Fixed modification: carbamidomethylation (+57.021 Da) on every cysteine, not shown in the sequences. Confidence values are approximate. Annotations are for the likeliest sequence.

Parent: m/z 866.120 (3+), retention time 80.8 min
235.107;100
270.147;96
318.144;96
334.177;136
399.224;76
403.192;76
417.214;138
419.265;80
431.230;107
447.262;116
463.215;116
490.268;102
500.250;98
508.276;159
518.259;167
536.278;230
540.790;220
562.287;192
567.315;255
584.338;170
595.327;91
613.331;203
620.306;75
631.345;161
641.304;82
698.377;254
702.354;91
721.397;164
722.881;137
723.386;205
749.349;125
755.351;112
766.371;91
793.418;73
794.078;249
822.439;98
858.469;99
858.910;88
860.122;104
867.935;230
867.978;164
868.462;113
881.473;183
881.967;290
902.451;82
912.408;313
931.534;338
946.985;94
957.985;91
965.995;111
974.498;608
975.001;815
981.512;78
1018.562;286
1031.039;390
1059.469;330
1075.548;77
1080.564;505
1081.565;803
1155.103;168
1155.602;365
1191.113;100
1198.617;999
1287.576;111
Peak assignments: none
Candidate: none found
Observed mass: 2595.338 Da

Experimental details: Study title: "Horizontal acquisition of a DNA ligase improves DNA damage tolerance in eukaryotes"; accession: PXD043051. The sample was sourced from Adineta vaga. Experimental condition: material: whole animal soluble protein extract. Proteolytic enzyme: trypsin. The experiment used timsTOF Pro as its mass spectrometer.